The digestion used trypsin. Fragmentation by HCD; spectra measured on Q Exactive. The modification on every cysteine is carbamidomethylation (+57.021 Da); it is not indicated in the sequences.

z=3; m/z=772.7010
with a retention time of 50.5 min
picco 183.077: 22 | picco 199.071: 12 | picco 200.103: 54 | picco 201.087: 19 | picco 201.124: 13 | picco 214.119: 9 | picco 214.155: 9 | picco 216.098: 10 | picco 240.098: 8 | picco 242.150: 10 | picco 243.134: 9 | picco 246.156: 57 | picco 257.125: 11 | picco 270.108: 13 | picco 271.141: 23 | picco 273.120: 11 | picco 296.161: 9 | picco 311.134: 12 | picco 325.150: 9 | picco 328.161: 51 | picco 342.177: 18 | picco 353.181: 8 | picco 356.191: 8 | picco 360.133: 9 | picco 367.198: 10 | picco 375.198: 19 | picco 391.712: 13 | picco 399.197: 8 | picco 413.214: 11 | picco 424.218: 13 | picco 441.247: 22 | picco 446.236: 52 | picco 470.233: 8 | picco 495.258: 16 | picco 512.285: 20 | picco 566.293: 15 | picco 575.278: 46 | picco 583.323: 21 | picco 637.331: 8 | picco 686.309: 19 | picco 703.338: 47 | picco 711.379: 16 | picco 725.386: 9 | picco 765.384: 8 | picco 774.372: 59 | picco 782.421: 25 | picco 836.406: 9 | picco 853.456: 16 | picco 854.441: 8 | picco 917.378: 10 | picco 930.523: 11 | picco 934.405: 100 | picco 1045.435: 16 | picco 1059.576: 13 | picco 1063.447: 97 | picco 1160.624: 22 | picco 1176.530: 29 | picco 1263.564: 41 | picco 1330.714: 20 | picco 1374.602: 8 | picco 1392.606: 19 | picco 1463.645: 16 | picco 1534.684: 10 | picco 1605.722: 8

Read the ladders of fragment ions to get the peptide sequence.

For precursor m/z 772.7010 and charge 3+: neutral mass 2315.081 Da.

In the y series, reading runs from the C-terminus and begins at water plus a proton (19.018):
y2 246.156: +227.138 = perhaps A + R, or L/I + N, or Q + V (order unknown)
y3 375.198: +129.042 = E
y4 446.236: +71.038 = A
y5 575.278: +129.042 = E
y6 703.338: +128.060 = Q
y7 774.372: +71.034 = A
y8 934.405: +160.033 = C(+57.02)
y9 1063.447: +129.042 = E
y10 1176.530: +113.083 = L/I
y11 1263.564: +87.034 = S
y12 1392.606: +129.042 = E
y13 1463.645: +71.039 = A
y14 1534.684: +71.039 = A
y15 1605.722: +71.038 = A
Remainder from the last y ion to MH+: 710.37 = unidentified residues

Stepping through the b ions from the N-terminus, beginning from a proton (1.007):
b2 200.103: +199.096 = perhaps A + Q (order unknown)
b3 328.161: +128.058 = Q
b4 441.247: +113.086 = L/I
b5 512.285: +71.038 = A
b6 583.323: +71.038 = A
b7 711.379: +128.056 = Q
b8 782.421: +71.042 = A
b9 853.456: +71.035 = A

So far the sequence reads [199.096 Da]QLAAQAAAESLECAQEAE[227.138 Da], with masses in place of the unread parts. I and L are not distinguished.

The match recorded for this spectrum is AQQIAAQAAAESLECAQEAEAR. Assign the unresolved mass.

AQ accounts for the 199.096 gap (calc. 199.096).
AR accounts for the 227.138 gap (calc. 227.138).
Whole peptide: calculated 2315.081 Da, measured 2315.081.

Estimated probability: 0.99
Annotation:
| m/z | ion |
|---|---|
| 934.41 | y8 |
| 1063.45 | y9 |
| 774.37 | y7 |
| 246.16 | y2 |
| 200.10 | b2 |
| 446.24 | y4 |
| 328.16 | b3 |
| 703.34 | y6 |
| 575.28 | y5 |
| 1263.56 | y11 |
| 1176.53 | y10 |
| 782.42 | b8 |
| 271.14 | internal AAQ |
| 441.25 | b4 |
| 183.08 | b2-NH3 |
| 583.32 | b6 |
| 512.29 | b5 |
| 686.31 | y6-NH3 |
| 1392.61 | y12 |
| 201.09 | internal AE |
| 375.20 | y3 |
| 342.18 | internal AAQA |
| 495.26 | b5-NH3 |
| 1463.65 | y13 |
| 711.38 | b7 |
| 853.46 | b9 |
| 1045.44 | y9-H2O |
| 566.29 | b6-NH3 |
| 424.22 | b4-NH3 |
| 201.12 | internal SL |
| 311.13 | b3-NH3 |
| 257.13 | internal QQ |
| 917.38 | y8-NH3 |
| 1534.68 | y14 |
| 242.15 | internal QI |
| 243.13 | internal LE |
| 360.13 | internal CAQ |
| 214.16 | internal QI-CO |
| 214.12 | internal AAA |
| 765.38 | b8-NH3 |
| 1605.72 | y15 |
| 1374.60 | y12-H2O |
Apparently also in the isolation window: SQGLTEEEALIVTR/2 at m/z 773.41, with b2 216.10, b3 273.12, y8 930.52, y10 1160.62, y12 1330.71